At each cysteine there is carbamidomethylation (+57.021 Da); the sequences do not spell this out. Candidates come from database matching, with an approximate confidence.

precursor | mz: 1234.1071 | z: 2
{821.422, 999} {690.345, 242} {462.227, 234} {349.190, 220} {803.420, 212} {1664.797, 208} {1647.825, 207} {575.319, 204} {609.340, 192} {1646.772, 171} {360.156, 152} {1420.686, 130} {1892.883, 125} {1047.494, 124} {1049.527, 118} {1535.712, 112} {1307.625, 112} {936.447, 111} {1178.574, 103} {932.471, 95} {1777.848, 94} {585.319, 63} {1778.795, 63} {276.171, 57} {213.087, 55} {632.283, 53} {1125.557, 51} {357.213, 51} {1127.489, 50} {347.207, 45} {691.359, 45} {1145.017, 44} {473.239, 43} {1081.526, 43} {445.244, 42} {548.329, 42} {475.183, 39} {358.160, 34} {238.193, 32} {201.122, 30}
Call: AFKDIDIEDLEELDPDFIMAK [0.99]
Molecular formula: C111H171N23O38S; Precursor error: +4.9 ppm; Intensity explained: 82%; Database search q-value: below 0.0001; From protein: Eukaryotic translation initiation factor 3 subunit A (EIF3A, Q14152); Position in protein: 652-672; Neutral mass: 2466.200 Da
Annotation:
349.190: y3
609.340: y5
821.422: y7
936.447: y8
1049.527: y9
1178.574: y10
1307.625: y11
1420.686: y12
1535.712: y13
1777.848: y15
1892.883: y16
347.207: b3
462.227: b4
575.319: b5
690.345: b6
803.420: b7
932.471: b8
1047.494: b9
1646.772: b14
201.122: y2-NH3
445.244: y4-NH3
213.087: DP internal
276.171: FK internal
357.213: KDI internal
358.160: DIE internal
360.156: PDF internal
473.239: PDFI internal
475.183: DPDF internal

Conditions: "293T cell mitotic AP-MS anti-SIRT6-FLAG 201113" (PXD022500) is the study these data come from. Sampled organism(s): Homo sapiens. Conditions of this sample: strain: HEK293T; material: cells; treatment: paclitaxel (mitotic arrest); time: mitosis; medium: DMEM with 10% fetal bovine serum; extract: anti-FLAG immunoprecipitation, in-gel digest. Enzyme: trypsin. Spectra were acquired by HCD fragmentation; the instrument was Q Exactive HF.